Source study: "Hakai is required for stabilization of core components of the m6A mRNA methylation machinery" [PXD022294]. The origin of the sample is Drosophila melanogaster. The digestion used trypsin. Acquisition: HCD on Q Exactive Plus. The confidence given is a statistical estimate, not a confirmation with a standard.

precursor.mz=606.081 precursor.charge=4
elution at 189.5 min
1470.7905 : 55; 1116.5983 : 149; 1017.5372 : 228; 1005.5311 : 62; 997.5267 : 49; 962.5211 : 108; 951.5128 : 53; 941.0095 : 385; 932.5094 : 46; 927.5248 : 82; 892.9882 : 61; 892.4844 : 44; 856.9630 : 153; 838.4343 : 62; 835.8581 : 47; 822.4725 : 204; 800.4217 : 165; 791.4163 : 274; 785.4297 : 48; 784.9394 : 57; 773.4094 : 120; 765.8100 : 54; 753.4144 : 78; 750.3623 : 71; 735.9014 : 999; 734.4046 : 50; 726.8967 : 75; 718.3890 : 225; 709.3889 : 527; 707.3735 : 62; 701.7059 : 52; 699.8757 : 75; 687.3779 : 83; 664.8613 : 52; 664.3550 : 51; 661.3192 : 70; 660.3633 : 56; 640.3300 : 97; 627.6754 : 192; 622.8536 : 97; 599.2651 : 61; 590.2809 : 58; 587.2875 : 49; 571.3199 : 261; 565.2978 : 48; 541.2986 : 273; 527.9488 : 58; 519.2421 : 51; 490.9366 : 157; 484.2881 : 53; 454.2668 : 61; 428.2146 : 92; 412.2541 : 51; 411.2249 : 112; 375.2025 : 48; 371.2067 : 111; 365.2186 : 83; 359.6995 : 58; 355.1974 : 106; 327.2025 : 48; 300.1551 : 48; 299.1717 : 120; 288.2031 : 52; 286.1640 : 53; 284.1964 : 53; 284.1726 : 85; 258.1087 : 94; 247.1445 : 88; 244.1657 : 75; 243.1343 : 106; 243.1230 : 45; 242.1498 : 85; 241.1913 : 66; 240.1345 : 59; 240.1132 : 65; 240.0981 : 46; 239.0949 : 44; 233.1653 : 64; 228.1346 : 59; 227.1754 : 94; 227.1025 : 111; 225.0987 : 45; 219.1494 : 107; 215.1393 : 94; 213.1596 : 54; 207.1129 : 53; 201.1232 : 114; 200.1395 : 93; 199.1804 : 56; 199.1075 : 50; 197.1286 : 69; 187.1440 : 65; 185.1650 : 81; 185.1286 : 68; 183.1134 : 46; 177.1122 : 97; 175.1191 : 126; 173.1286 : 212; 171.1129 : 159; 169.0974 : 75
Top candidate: IGLQEPAIEPEKVGELFSLSHK (very high, 99%)
Modified residues: none
Chemical formula: C110H177N27O34
Backbone bonds with an ion: 17 of 21
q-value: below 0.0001
Protein: Muscle-specific protein 300 kDa (Msp300, M9MRD1)
Organism: Drosophila melanogaster
Annotated peaks:
284.1726 y2
371.2067 y3
484.2881 y4
571.3199 y5
286.1640 y5 2+
718.3890 y6
359.6995 y6 2+
240.1345 y6 3+
1017.5372 y9
1116.5983 y10
622.8536 y11 2+
687.3779 y12 2+
1470.7905 y13
735.9014 y13 2+
490.9366 y13 3+
800.4217 y14 2+
856.9630 y15 2+
892.4844 y16 2+
941.0095 y17 2+
627.6754 y17 3+
1005.5311 y18 2+
171.1129 b2
284.1964 b3
412.2541 b4
541.2986 b5
709.3889 b7
822.4725 b8
951.5128 b9
726.8967 y13-H2O 2+
791.4163 y14-H2O 2+
169.0974 internal PA
173.1286 internal SL-CO
183.1134 internal SL-H2O
185.1286 internal AI
199.1075 internal EP-CO
201.1232 internal SL
215.1393 internal IE-CO
225.0987 internal SH
227.1025 internal EP
240.0981 internal QE-H2O
242.1498 internal LQ
243.1343 internal IE
258.1087 internal QE
299.1717 internal GLQ
300.1551 internal GEL
355.1974 internal PEK
411.2249 internal EPAI
428.2146 internal GLQE
454.2668 internal PEKV
640.3300 internal PEKVGE
892.9882 y16 2+ M+1